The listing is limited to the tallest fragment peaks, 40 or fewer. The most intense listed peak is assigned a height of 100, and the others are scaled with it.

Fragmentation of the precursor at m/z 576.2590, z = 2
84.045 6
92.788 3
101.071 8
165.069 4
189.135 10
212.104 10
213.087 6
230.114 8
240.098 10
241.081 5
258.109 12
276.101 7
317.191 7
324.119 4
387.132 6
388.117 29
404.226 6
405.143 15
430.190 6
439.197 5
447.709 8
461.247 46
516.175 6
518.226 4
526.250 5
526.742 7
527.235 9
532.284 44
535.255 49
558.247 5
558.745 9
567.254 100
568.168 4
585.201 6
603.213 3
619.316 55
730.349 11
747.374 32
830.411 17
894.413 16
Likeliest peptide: QEM(ox)QSAGSQR(me)
Confidence: 99%
PTMs: oxidation on M3 and methylation on R10 | Precursor error: -0.2 ppm | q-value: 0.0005 | Organism: Homo sapiens | Measured neutral mass: 1150.503 Da | Order not fixed by the main ion series: Q1-E2
What each peak is:
84.05,Imm-E-H2O
101.07,a1
189.14,y1
230.11,a2
240.10,b2-H2O
241.08,b2-NH3
258.11,b2
276.10,internal-M(ox)Q
317.19,y2
387.13,b3-H2O
388.12,b3-NH3
404.23,y3
405.14,b3
439.20,y8-NH3(2+)
447.71,y8(2+)
461.25,y4
516.18,b4-NH3
532.28,y5
567.25,prec-H2O(2+)
603.21,b5-NH3
619.32,y6
730.35,y7-NH3
747.37,y7
830.41,y8-CH4SO
894.41,y8

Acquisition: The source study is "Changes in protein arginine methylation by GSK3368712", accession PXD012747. The sample analysed here came from Homo sapiens. Cleavage enzyme: trypsin. Fragmentation | HCD.